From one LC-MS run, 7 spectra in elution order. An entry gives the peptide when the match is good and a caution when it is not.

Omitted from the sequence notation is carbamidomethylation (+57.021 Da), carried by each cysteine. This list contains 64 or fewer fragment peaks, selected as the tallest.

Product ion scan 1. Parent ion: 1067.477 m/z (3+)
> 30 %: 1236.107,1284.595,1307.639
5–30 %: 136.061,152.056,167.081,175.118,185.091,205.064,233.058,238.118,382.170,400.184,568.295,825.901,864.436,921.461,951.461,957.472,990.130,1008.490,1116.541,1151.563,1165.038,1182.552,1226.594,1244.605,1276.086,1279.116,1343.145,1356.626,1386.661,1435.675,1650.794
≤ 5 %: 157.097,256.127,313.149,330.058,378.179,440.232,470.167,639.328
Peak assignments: {"y1 +R": 175.118, "y3 +QH": 440.232, "y4 +Q": 568.295, "y5 +A": 639.328, "y7 +PQ": 864.436, "y8 +G": 921.461, "y9 +S": 1008.490, "y11 +SS": 1182.552, "y17": 1650.794, "y17(2+)": 825.901, "y23-H3PO4(2+)": 1116.541, "y26-H3PO4(2+)": 1236.107, "y26-H2O(2+)": 1276.086, "y31-H3PO4(2+)": 1435.675, "internal APS-H2O": 238.118, "internal APS": 256.127, "internal PSAG": 313.149, "internal PSAGS": 400.184}
Candidate peptides:
#1 CAPSAGSPAAAVGRES(ph)PGAAATSSSGPQAQQHR via the M+1 peak (prob. 90%)
Theoretical neutral mass: 3198.4262 Da; Matched intensity: 44%; Measured neutral mass: 3199.409 Da (M+1 peak)

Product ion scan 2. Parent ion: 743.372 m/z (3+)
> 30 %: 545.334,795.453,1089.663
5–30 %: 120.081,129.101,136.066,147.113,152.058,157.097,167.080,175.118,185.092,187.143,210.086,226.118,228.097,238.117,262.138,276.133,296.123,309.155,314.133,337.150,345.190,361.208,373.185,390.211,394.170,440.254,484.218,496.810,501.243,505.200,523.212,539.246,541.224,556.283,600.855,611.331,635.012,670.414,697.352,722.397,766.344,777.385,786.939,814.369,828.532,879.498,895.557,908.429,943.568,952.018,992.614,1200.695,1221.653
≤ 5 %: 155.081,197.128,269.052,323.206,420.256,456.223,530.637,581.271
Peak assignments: {"y1 +K": 147.113, "y2 +D": 262.138, "y3 +V": 361.208, "y6 +PVI": 670.414, "y8 +PK": 895.557, "y9 +P": 992.614, "y9(2+)": 496.810, "y10 +P": 1089.663, "y10(2+)": 545.334, "y15(2+)": 795.453, "y18(2+) +PSE": 952.018, "y18(3+)": 635.012, "b2 +S(ph)T": 269.052, "y1-H2O": 129.101, "y11-NH3": 1200.695, "y11-NH3(2+)": 600.855, "y15-NH3(2+)": 786.939, "b3-H3PO4": 228.097, "b6-H3PO4": 541.224, "internal GP": 155.081, "internal PS-CO": 157.097, "internal PS-H2O": 167.080, "internal PS": 185.092, "internal PV": 197.128, "internal QP": 226.118, "internal FQ": 276.133, "internal PSE-H2O": 296.123, "internal PSE": 314.133, "internal PPK": 323.206, "internal FQP": 373.185, "internal PPPK": 420.256, "internal PGAFQ": 501.243, "internal PSEPGA": 539.246, "immonium F": 120.081}
Candidate peptides:
#1 S(ph)TGPSEPGAFQPPPKPVIVDK (prob. 70%)
#2 ST(ph)GPSEPGAFQPPPKPVIVDK (prob. 25%)
The doubt is over which residue is modified.
Measured neutral mass: 2227.094 Da

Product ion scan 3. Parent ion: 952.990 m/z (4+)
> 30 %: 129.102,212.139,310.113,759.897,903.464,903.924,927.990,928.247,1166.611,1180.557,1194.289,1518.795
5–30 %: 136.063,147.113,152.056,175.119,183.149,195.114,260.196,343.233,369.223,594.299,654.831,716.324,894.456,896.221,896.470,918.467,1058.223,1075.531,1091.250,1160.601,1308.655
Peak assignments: {"y1 +K": 147.113, "y2 +I": 260.196, "y9": 918.467, "y11 +FD": 1180.557, "y12 +K": 1308.655, "y12(2+)": 654.831, "y14 +PI": 1518.795, "y14(2+)": 759.897, "y30(3+)": 1058.223, "y31(3+) +V": 1091.250, "y33(3+) +PE": 1166.611, "b2 +KT(ph)": 310.113, "y1-H2O": 129.102, "y17-NH3(2+)": 894.456, "b2-H3PO4": 212.139, "parent-H3PO4(4+)": 927.990, "parent-H3PO4(4+) isotope": 928.247}
Candidate peptides:
#1 KT(ph)PEVVQSTRPIIEGSISQGTPIKFDNNSGQSAIK via the M+2 peak (prob. 50%)
#2 KTPEVVQSTRPIIEGSISQGT(ph)PIKFDNNSGQSAIK via the M+2 peak (prob. 10%)
#3 KTPEVVQS(ph)TRPIIEGSISQGTPIKFDNNSGQSAIK via the M+2 peak (prob. 10%)
#4 KTPEVVQSTRPIIEGS(ph)ISQGTPIKFDNNSGQSAIK via the M+2 peak (prob. 5%)
The doubt is over which residue is modified.
Measured neutral mass: 3807.931 Da (M+2 peak)

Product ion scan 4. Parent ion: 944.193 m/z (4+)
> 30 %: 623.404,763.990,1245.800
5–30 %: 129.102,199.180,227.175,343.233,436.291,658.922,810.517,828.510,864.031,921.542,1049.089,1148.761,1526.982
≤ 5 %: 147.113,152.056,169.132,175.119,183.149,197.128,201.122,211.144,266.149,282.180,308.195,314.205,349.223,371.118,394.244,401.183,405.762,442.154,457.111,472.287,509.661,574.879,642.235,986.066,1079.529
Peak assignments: {"y1 +R": 175.119, "y4 +PVT": 472.287, "y7 +PIK": 810.517, "y7(2+)": 405.762, "y10(2+) +PIK": 574.879, "y11 +P": 1245.800, "y11(2+)": 623.404, "y12(2+) +A": 658.922, "y14 +PL": 1526.982, "y14(2+)": 763.990, "y14(3+)": 509.661, "y15(2+) +E": 828.510, "y16(2+) +A": 864.031, "y17(2+) +D": 921.542, "y18(2+) +E": 986.066, "b2 +IL": 227.175, "b3 +S": 314.205, "y20-H3PO4(2+)": 1049.089, "a2": 199.180, "internal PV-CO": 169.132, "internal PL-CO": 183.149, "internal PV": 197.128, "internal LS": 201.122, "internal PL": 211.144, "internal APP": 266.149, "internal PLA": 282.180, "internal PPI": 308.195, "internal PPIK": 436.291}
Candidate peptides:
#1 ILSS(ph)MGNDDKSS(ph)IAGS(ph)EDAEPLAPPIKPIKPVTR (prob. 25%)
#2 ILSS(ph)MGNDDKS(ph)SIAGS(ph)EDAEPLAPPIKPIKPVTR (prob. 25%)
#3 ILSSMGNDDKS(ph)S(ph)IAGS(ph)EDAEPLAPPIKPIKPVTR (prob. 20%)
The doubt is over which residue is modified.
Measured neutral mass: 3772.743 Da

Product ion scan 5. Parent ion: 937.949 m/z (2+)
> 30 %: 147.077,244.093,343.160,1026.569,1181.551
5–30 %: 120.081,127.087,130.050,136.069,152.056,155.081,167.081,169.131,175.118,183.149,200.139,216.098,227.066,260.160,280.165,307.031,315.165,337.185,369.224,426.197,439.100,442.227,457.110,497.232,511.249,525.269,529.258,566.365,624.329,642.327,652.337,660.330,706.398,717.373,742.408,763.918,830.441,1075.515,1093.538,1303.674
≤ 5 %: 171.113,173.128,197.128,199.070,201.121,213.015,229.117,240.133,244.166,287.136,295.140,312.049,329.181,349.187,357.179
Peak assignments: {"y1 +Q": 147.077, "y2 +L": 260.160, "y7": 660.330, "b2 +NE": 244.093, "b3 +V": 343.160, "b4 +V": 442.227, "b5 +S": 529.258, "y1-NH3": 130.050, "y3-NH3": 357.179, "b2-NH3": 227.066, "b5-H2O": 511.249, "b6-H2O": 624.329, "a2": 216.098, "a3": 315.165, "internal SL-CO": 173.128, "internal SL": 201.121, "internal EV": 229.117, "internal ATN": 287.136, "internal TNL": 329.181}
Candidate peptides:
#1 NEVVSLMQAN(deam)GAGGATNLQ (prob. 75%)
#2 NEVVSLMQ(deam)ANGAGGATNLQ (prob. 5%)
Measured neutral mass: 1873.883 Da

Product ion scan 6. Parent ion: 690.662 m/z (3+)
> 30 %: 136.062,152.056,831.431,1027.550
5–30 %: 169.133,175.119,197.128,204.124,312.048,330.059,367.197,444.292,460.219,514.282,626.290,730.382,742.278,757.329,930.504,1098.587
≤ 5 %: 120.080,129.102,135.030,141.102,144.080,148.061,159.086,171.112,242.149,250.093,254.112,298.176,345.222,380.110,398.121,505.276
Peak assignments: {"y1 +R": 175.119, "y3 +GI": 345.222, "y4 +V": 444.292, "y7 +GND": 730.382, "y8 +T": 831.431, "y9 +V": 930.504, "y10 +P": 1027.550, "y10(2+)": 514.282, "y11 +A": 1098.587, "b6": 742.278, "y10-H2O(2+)": 505.276, "b3-H2O": 254.112, "b4-H2O": 367.197, "internal PV-CO": 169.133, "internal VA": 171.112, "internal PV": 197.128, "internal PVT": 298.176}
Candidate peptides:
#1 PSSINY(ph)MVAPVTGNDVGIR (prob. 35%)
#2 PS(ph)SINYMVAPVTGNDVGIR (prob. 35%)
#3 PSS(ph)INYMVAPVTGNDVGIR (prob. 25%)
The doubt is over which residue is modified.
Measured neutral mass: 2068.964 Da

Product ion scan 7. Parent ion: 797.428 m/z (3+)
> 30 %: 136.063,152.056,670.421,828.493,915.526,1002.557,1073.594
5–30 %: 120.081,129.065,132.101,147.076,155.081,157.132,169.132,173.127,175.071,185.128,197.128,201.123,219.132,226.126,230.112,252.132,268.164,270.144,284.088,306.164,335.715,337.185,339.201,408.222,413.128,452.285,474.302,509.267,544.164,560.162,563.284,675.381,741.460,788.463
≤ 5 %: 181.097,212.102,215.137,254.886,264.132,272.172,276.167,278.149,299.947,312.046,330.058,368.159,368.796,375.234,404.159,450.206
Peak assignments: {"y2 +TR": 276.167, "y3 +V": 375.234, "y4 +V": 474.302, "y6 +PV": 670.421, "y6(2+)": 335.715, "y7 +A": 741.460, "y8 +S": 828.493, "y9 +S": 915.526, "y10 +S": 1002.557, "y11 +A": 1073.594, "b2 +AL": 185.128, "b3-H2O": 268.164, "a2": 157.132, "internal SS-CO": 147.076, "internal PV-CO": 169.132, "internal VT-CO": 173.127, "internal SS": 175.071, "internal PV": 197.128, "internal VT": 201.123, "internal TQ-H2O": 212.102, "internal LT": 215.137, "internal TQ": 230.112, "internal PLQ": 339.201, "internal PLQL": 452.285}
Candidate peptides:
#1 ALTS(ph)PLQLLATQASSSAPVVVTR (prob. 70%)
#2 ALT(ph)SPLQLLATQASSSAPVVVTR (prob. 15%)
#3 ALTSPLQLLAT(ph)QASSSAPVVVTR (prob. 5%)
The doubt is over which residue is modified.
Measured neutral mass: 2389.262 Da

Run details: Species sampled: Homo sapiens. Sample conditions: material: cancer cell line. The proteins underwent trypsin digestion. Note that the instrument was Q Exactive Plus.